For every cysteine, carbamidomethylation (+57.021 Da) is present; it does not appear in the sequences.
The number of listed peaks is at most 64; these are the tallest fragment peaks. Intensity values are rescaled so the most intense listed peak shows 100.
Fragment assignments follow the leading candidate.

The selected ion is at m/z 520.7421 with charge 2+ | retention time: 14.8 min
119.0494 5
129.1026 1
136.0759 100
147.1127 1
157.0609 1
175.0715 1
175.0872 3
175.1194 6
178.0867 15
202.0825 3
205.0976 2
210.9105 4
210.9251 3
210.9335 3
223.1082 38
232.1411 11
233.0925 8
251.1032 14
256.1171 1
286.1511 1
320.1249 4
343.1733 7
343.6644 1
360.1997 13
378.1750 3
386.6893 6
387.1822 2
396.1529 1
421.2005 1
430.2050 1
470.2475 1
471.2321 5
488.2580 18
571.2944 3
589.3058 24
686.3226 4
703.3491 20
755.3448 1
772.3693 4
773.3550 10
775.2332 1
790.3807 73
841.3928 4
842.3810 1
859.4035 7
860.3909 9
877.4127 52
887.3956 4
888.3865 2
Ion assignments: 136.0759: imm Y, 790.3807: y7, 877.4127: y8, 223.1082: a2, 589.3058: y5, 703.3491: y6, 488.2580: y4, 251.1032: b2, 360.1997: y3, 232.1411: y2, 773.3550: y7-NH3, 860.3909: y8-NH3, 233.0925: b2-H2O, 859.4035: y8-H2O, 343.1733: y3-NH3, 175.1194: y1, 386.6893: y7-H2O²⁺, 471.2321: y4-NH3, 686.3226: y6-NH3, 772.3693: y7-H2O, 320.1249: b3-H2O, 202.0825: SN internal, 571.2944: y5-H2O, 387.1822: y7-NH3²⁺, 286.1511: y5-H2O²⁺, 343.6644: y6-NH3²⁺, 175.0715: SS internal, 470.2475: y4-H2O, 430.2050: y8-H2O²⁺, 157.0609: SS-H2O internal
Putative IDs:
* YSSNTQQGR (99%)
Modifications: none | Elemental formula: C41H65N15O17 | Calculated mass: 1039.4683 Da | Matched intensity: 89% | Bonds covered: 8 of 8 | Measured neutral mass: 1039.470 Da

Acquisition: Source species: Homo sapiens. Sample details: material: stimulated saliva; extract: LysC and trypsin digest; method: nano-LC C18 reversed phase, Q Exactive HF, top12 DDA HCD. For these spectra the fragmentation method was HCD.